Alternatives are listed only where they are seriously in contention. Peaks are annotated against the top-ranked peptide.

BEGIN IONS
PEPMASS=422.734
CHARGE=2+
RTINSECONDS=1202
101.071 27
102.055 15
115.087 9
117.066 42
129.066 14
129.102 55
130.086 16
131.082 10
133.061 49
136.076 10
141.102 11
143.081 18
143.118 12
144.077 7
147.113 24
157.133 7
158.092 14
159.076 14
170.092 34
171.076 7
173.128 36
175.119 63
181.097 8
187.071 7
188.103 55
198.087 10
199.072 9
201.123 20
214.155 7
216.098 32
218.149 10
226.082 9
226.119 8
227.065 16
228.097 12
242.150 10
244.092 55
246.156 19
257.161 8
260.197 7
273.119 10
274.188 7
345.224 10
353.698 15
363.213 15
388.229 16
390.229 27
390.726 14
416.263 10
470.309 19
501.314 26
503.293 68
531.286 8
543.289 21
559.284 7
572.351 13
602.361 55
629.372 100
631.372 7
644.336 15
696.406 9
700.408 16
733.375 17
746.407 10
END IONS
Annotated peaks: 175.119 -> y1; 246.156 -> y2; 388.229 -> y4; 501.314 -> y5; 572.351 -> y6; 629.372 -> y7; 700.408 -> y8; 216.098 -> b2; 273.119 -> b3; 158.092 -> y1-NH3; 198.087 -> b2-H2O; 117.066 -> a1; 188.103 -> a2; 242.150 -> GAL internal
Peptide call: [Carbamidomethyl]-SAGALAAAR 80%; alternatively another sequence or form 20%
Precursor neutral mass: 843.453 Da

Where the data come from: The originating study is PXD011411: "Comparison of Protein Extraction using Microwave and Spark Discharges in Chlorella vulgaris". Sample from Chlorella vulgaris. The study compares protein extraction from the green alga Chlorella vulgaris by classical microwave treatment and by a self-developed spark discharge (plasma), and looks at protein modifications to judge which method is gentler. Proteins were recovered from the supernatant and the pellet, processed either directly after treatment or after 2 h incubation on ice. The sample: material: whole cells; treatment: spark discharge; extract: pellet; time: directly processed. Protease used: trypsin. Tandem mass spectra were obtained on Q Exactive by means of HCD fragmentation.